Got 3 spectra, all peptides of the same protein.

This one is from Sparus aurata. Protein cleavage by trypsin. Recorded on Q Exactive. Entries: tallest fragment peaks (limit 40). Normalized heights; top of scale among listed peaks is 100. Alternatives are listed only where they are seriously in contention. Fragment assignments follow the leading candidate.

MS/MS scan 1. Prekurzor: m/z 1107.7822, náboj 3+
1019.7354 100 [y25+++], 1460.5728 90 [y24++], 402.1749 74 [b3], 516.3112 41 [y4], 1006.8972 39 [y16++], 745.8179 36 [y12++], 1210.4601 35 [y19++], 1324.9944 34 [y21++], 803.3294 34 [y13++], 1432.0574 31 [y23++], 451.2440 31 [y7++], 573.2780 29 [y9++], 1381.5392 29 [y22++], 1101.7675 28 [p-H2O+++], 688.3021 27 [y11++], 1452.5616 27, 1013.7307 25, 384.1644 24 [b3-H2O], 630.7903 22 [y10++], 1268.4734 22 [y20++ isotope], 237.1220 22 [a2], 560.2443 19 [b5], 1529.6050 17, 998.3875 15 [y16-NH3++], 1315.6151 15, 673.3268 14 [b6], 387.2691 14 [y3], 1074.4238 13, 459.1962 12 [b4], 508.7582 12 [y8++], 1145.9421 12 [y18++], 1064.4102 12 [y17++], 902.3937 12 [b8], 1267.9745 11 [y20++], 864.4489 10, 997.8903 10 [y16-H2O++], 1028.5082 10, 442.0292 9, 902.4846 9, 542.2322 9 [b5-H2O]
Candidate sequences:
- TYHGTLNDEYDEYDDDDDEDRNDEVIR (prob. 0.99)

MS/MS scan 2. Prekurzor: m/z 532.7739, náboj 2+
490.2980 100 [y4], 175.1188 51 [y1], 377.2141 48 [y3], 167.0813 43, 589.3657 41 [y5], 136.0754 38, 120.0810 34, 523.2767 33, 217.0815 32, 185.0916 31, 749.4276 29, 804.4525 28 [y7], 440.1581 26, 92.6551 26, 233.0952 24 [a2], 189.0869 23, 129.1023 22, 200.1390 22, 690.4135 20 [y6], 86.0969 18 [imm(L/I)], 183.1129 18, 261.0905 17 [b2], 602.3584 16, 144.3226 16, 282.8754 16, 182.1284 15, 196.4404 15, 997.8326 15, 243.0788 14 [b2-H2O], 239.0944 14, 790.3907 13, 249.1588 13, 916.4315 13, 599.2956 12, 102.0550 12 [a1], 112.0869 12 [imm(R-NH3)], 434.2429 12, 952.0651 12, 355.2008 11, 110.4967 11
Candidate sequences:
- EMNTVITTR (prob. 0.99)

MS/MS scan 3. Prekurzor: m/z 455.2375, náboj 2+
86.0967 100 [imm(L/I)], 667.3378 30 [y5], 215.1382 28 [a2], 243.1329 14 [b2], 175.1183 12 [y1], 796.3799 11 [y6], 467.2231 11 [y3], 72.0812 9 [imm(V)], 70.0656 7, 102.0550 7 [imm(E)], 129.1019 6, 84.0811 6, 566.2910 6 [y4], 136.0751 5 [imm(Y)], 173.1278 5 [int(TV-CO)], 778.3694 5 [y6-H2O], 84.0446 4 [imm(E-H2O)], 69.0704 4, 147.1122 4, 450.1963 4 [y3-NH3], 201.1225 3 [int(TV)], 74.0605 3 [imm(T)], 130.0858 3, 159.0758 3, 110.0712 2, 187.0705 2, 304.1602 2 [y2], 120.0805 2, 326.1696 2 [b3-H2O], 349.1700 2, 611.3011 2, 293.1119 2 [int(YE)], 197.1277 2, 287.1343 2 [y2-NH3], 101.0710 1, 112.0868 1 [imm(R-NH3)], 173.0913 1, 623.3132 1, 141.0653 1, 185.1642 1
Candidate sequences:
- IETVYER (prob. 0.99)

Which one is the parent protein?
Envoplakin-like (LOC115575925, A0A671TZM8).